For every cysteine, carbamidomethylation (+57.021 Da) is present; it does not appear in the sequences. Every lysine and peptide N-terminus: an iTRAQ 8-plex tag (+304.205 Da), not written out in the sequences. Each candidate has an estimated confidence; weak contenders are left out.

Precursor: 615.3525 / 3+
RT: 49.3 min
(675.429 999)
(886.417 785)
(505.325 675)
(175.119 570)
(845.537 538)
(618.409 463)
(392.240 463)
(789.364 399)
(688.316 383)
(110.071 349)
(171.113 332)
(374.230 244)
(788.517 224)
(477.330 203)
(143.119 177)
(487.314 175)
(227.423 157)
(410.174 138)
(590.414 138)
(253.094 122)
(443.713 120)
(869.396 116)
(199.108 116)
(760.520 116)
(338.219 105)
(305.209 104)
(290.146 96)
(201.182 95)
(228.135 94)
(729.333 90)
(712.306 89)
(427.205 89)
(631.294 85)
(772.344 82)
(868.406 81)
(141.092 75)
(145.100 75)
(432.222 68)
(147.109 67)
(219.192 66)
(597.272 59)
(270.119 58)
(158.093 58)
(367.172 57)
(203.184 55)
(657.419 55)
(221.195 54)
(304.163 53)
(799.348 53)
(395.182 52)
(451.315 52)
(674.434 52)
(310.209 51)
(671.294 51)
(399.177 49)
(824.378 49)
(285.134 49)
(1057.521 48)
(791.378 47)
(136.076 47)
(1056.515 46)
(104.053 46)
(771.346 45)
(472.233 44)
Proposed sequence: SLLGLGLPTGGFHDR
Confidence in the match: 90%
Molecular formula: C76[13C]7H134N23[15N]O23 | Theoretical neutral mass: 1843.0259 Da | Intensity explained: 81% | Backbone bonds with an ion: 13 of 14 | Observed mass: 1843.036 Da | Stretches of unproven order: G11-F12
Peak identities: 110.071 [Imm-H] | 143.119 [internal LG-CO] | 158.093 [y1-NH3+] | 171.113 [internal LG] | 175.119 [y1+] | 199.108 [internal PT] | 228.135 [internal GLG] | 253.094 [internal HD] | 285.134 [internal FH] | 290.146 [y2+] | 392.240 [b1+] | 395.182 [y7++] | 399.177 [internal GGFH] | 410.174 [y3-NH3+] | 427.205 [y3+] | 443.713 [y8++] | 477.330 [a2+] | 487.314 [b2-H2O+] | 505.325 [b2+] | 590.414 [a3+] | 618.409 [b3+] | 631.294 [y5+] | 657.419 [b4-H2O+] | 671.294 [y6-NH3+] | 675.429 [b4+] | 688.316 [y6+] | 760.520 [a5+] | 771.346 [y7-H2O+] | 772.344 [y7-NH3+] | 788.517 [b5+] | 789.364 [y7+] | 845.537 [b6+] | 868.406 [y8-H2O+] | 869.396 [y8-NH3+] | 886.417 [y8+] | 1056.515 [y10+] | 1057.521 [y10+ M+1]

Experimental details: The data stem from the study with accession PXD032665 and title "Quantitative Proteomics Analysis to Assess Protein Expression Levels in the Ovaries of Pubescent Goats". This one is from Capra hircus. Sample conditions: strain: Anhui white goat; material: ovary; itraq mix: prepubertal and pubertal ovaries. Cleavage enzyme: trypsin. Measured on Q Exactive HF.